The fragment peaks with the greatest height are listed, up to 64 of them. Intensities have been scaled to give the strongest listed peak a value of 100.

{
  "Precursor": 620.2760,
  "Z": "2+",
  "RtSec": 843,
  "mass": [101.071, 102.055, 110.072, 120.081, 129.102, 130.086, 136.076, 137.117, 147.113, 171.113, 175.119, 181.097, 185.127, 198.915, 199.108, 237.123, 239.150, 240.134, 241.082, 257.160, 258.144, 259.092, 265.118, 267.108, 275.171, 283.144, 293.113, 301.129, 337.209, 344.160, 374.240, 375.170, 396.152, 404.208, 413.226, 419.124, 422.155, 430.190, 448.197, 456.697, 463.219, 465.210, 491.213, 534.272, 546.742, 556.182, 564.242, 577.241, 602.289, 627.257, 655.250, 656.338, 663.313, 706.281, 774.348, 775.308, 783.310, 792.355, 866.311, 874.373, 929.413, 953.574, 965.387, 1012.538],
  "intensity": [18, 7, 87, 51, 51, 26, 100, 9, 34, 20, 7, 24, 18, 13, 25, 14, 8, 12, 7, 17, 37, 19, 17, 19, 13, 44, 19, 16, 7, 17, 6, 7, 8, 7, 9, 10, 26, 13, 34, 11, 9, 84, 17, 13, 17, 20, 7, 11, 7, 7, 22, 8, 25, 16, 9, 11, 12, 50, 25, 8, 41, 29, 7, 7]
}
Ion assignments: 101.071 Imm-Q, 102.055 Imm-E, 110.072 Imm-H, 120.081 Imm-F, 129.102 y1-H2O, 130.086 y1-NH3, 136.076 Imm-Y, 147.113 y1, 241.082 int(EE-H2O), 257.160 y2-H2O, 258.144 y2-NH3, 259.092 int(EE), 267.108 int(HE), 275.171 y2, 283.144 a2, 301.129 int(YH), 374.240 y3, 396.152 int(HEE), 419.124 int(EEC(+57.02)), 430.190 b3-H2O, 448.197 b3, 456.697 y7-NH3^2, 465.210 y7^2, 534.272 y4, 546.742 y8^2, 556.182 int(HEEC(+57.02)), 577.241 b4, 663.313 y5, 706.281 b5, 774.348 y6-H2O, 792.355 y6, 866.311 b6, 929.413 y7, 965.387 b7
Ranking:
1) FYHEEC(+57.02)VQK [0.99]
Formula: C55H78N14O17S
Protein: Histone-lysine N-methyltransferase, H3 lysine-36 specific (NSD1, Q96L73)
Organism: Homo sapiens
Measured neutral mass: 1238.537 Da

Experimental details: Sample organism: Homo sapiens. Sample conditions: strain: HEK293; material: cells; extract: total proteome; method: SILAC labelling; fraction: 10. Proteins were cut into peptides with trypsin. Peptide fragmentation: HCD.